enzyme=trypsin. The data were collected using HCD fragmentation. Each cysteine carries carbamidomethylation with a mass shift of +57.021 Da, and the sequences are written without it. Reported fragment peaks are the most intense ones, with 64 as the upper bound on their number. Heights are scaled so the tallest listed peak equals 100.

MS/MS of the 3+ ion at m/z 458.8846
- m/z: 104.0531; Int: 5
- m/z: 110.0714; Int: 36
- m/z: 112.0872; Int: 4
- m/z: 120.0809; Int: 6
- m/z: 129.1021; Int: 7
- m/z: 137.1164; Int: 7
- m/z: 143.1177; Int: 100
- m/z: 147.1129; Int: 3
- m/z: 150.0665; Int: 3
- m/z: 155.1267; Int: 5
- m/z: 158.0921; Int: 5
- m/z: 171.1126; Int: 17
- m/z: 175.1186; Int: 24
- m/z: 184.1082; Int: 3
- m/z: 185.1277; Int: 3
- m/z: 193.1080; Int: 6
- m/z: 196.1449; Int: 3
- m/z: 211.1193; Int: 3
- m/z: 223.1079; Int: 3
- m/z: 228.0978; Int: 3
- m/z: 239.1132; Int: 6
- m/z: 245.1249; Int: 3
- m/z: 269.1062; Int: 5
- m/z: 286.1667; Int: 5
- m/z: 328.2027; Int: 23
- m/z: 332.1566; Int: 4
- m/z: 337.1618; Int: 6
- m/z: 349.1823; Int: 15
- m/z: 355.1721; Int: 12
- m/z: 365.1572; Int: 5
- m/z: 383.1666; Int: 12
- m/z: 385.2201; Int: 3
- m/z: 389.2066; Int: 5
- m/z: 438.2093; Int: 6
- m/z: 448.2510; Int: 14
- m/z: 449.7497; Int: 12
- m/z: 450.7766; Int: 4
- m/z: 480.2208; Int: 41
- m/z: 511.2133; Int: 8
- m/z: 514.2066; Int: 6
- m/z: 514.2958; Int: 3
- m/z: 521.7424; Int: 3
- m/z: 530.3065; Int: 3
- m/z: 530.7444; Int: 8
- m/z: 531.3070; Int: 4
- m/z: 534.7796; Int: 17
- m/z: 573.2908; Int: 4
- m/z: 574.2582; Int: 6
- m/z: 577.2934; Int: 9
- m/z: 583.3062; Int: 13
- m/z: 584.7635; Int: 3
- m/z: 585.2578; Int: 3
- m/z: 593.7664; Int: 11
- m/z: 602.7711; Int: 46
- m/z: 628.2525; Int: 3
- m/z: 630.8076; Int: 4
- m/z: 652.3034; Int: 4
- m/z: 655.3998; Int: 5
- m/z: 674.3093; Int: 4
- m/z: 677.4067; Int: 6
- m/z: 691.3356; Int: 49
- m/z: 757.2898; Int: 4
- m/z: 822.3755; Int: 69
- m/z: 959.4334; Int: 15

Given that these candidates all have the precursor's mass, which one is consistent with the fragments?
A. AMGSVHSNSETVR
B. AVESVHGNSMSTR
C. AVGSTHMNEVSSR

C
Ion matches (b and y): 2 for A, 4 for B and 13 for C.

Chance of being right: 99%
Assigned peaks:
ion	m/z
y1 +R	175.1186
y3 +SS	349.1823
y4 +V	448.2510
y5 +E	577.2934
y6 +N	691.3356
y7 +M	822.3755
y8 +H	959.4334
y8++	480.2208
y9++ +T	530.7444
y10++ +S	574.2582
y11++ +G	602.7711
y12++ +V	652.3034
b2 +AV	171.1126
y1-NH3	158.0921
y2-NH3	245.1249
y3-NH3	332.1566
y6-NH3	674.3093
y9-H2O++	521.7424
y11-H2O++	593.7664
a2	143.1177
int TH-CO	211.1193
int TH	239.1132
int HM	269.1062
int GSTH	383.1666
immonium M	104.0531
immonium H	110.0714
immonium R-NH3	112.0872